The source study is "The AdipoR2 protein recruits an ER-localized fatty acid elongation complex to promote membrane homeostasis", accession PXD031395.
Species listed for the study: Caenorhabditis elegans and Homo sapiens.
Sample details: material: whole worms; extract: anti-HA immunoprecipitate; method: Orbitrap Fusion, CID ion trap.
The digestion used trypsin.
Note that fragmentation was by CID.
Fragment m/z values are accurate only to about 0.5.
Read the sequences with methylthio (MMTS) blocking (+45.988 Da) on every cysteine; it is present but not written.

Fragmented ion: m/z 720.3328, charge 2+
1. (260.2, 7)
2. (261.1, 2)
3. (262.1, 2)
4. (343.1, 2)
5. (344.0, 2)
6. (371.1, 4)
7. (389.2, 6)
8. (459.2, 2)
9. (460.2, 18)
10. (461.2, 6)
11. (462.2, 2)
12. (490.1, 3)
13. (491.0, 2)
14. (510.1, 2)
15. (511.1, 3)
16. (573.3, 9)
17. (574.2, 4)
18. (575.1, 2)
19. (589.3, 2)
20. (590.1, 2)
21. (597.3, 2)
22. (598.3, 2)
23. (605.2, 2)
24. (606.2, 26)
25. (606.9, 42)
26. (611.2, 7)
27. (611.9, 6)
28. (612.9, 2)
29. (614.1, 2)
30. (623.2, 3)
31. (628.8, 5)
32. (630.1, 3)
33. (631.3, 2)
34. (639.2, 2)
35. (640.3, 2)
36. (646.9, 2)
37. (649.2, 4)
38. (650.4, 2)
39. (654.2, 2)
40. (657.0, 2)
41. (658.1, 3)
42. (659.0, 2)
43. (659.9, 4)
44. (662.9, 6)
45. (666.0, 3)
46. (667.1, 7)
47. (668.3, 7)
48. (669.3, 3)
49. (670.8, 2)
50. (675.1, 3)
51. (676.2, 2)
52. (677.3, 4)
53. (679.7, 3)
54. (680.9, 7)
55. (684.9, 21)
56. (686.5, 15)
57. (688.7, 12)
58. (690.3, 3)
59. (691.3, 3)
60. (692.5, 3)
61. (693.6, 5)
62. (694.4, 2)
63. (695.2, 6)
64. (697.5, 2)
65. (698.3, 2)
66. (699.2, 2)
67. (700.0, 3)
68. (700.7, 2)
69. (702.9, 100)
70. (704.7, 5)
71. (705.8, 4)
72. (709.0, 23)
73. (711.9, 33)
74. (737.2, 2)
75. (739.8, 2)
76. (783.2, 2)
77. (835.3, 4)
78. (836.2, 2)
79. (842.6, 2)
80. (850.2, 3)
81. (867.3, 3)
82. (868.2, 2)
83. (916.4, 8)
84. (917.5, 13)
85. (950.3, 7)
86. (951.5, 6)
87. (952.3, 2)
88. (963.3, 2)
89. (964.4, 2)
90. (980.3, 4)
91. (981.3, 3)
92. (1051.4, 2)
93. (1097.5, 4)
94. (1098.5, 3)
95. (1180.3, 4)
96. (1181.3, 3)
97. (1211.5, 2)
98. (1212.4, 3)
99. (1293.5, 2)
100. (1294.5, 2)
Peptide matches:
1) DLNM[Oxidation]DCIIAEIK (99%)
Explained intensity: 21%; Bonds covered: 10 of 11; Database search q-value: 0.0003; Observed mass: 1438.651 Da
Annotated peaks: y2 260.2, b3 343.1, y3 389.2, y4 460.2, y4 isotope 461.2, b4 490.1, y5 573.3, y5 isotope 574.2, b5 605.2, y10^2+ 606.2, y6 686.5, b7-NH3 850.2, b7 867.3, b7 isotope 868.2, b8 980.3, b9 1051.4, y9 1097.5, y9 isotope 1098.5, y10 1211.5, b11 1293.5